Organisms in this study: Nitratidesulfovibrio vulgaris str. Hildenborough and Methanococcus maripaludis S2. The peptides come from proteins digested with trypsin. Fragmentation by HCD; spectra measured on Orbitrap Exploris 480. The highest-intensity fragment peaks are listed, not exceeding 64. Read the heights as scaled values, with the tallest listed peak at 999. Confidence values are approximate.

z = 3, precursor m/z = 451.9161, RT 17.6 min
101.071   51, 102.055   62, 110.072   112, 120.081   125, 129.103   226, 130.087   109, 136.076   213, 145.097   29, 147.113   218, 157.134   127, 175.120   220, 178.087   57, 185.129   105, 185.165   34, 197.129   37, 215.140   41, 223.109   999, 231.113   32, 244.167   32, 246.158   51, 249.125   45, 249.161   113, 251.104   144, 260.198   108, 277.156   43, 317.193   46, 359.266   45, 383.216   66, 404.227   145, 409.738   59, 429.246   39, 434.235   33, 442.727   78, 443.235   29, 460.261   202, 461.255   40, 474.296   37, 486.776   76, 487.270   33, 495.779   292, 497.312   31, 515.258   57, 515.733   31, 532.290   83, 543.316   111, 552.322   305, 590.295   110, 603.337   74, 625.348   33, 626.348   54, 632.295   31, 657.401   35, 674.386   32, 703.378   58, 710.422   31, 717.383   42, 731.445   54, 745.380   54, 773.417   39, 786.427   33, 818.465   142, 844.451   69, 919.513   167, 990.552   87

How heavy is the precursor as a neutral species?
Multiplying (m/z − 1.00728) by 3 gives a neutral mass of 1352.726 Da.

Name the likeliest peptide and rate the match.
SYLATSKEDVLK [99%]

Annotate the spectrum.
147.113 y1; 260.198 y2; 359.266 y3; 474.296 y4; 603.337 y5; 818.465 y7; 409.738 y7^2; 919.513 y8; 460.261 y8^2; 990.552 y9; 495.779 y9^2; 552.322 y10^2; 251.104 b2; 129.103 y1-18; 130.087 y1-17; 486.776 y9-18^2; 487.270 y9-17^2; 543.316 y10-18^2; 223.109 a2; 157.134 int LA-28; 185.129 int LA; 249.161 int YL-28; 277.156 int YL; 102.055 immonium E; 136.076 immonium Y

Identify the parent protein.
Conserved archaeal protein (MMP0083, Q6M135, Methanococcus maripaludis), residues 151 to 162.

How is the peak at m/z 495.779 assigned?
Ion y9^2 is the peak at m/z 495.779: the last 9 residues (ATSKEDVLK), charge 2+.

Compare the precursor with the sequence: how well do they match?
The calculated m/z comes out at 451.9135, for an error of +5.7 ppm.